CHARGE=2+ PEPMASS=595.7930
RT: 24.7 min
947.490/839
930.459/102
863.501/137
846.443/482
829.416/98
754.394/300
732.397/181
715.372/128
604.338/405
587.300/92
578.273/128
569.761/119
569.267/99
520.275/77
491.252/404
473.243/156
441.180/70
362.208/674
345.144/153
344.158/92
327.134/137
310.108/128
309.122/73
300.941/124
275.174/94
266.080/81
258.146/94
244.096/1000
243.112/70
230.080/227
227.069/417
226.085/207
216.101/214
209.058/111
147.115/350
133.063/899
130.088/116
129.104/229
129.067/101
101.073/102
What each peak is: 147.115 [y1 +K], 275.174 [y2 +Q], 362.208 [y3 +S], 491.252 [y4 +E], 604.338 [y5 +L], 732.397 [y6 +Q], 846.443 [y7 +N], 947.490 [y8 +T], 244.096 [b2 +DQ], 345.144 [b3 +T], 129.104 [y1-H2O], 130.088 [y1-NH3], 258.146 [y2-NH3], 473.243 [y4-H2O], 715.372 [y6-NH3], 829.416 [y7-NH3], 930.459 [y8-NH3], 226.085 [b2-H2O], 227.069 [b2-NH3], 327.134 [b3-H2O], 441.180 [b4-H2O], 216.101 [a2], 243.112 [internal NQ], 344.158 [internal QTN], 101.073 [Imm-Q]
Candidate peptides: {"DQTNQLESQK": 0.99}
Elemental formula: C47H79N15O21
Matched intensity: 72%
Backbone bonds with an ion: 8 of 9
Observed mass: 1189.571 Da
Order taken from the database: D1-Q2

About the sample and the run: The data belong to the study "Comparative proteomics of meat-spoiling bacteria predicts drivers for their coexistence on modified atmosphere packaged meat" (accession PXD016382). Experimental condition: material: bacterial cells; medium: meat simulation medium; time: exponential growth phase. The digestion used trypsin. Data were collected with HCD fragmentation on Q Exactive HF-X.